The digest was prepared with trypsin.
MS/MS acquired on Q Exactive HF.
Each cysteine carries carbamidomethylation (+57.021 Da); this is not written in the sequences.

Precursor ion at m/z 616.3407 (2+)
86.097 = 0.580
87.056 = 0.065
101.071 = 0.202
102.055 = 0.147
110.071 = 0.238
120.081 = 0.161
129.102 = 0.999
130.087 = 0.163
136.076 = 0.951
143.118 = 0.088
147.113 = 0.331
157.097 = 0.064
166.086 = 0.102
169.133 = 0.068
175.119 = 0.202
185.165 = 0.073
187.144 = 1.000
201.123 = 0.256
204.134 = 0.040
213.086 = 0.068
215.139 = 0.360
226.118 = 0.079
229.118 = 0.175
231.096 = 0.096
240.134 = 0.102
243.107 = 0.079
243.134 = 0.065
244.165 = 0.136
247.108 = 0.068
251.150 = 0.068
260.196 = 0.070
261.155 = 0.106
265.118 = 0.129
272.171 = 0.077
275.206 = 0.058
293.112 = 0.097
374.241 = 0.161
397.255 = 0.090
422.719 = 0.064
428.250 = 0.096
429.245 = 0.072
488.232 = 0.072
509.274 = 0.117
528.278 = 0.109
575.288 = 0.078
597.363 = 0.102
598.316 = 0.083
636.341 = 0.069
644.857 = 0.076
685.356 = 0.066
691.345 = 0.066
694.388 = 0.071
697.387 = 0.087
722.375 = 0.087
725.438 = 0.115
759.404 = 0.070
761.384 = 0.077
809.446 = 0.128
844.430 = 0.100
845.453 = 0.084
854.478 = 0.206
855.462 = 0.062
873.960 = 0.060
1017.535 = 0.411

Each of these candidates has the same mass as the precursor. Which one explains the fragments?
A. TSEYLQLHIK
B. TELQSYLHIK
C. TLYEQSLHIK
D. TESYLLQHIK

Chosen: C (TLYEQSLHIK). Matched b and y ion counts: 3 for A, 4 for B, 9 for C and 4 for D.

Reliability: 99%
Annotated peaks: y(1) = 147.113 | y(2) = 260.196 | y(3) = 397.255 | y(5) = 597.363 | y(6) = 725.438 | y(7) = 854.478 | y(8) = 1017.535 | y(8)++ = 509.274 | b(2) = 215.139 | y(1)-H2O = 129.102 | y(1)-NH3 = 130.087 | a(2) = 187.144 | int. SL = 201.123 | int. LH = 251.150 | int. YE-CO = 265.118 | int. YE = 293.112 | L/I immonium = 86.097 | Q immonium = 101.071 | E immonium = 102.055 | H immonium = 110.071 | Y immonium = 136.076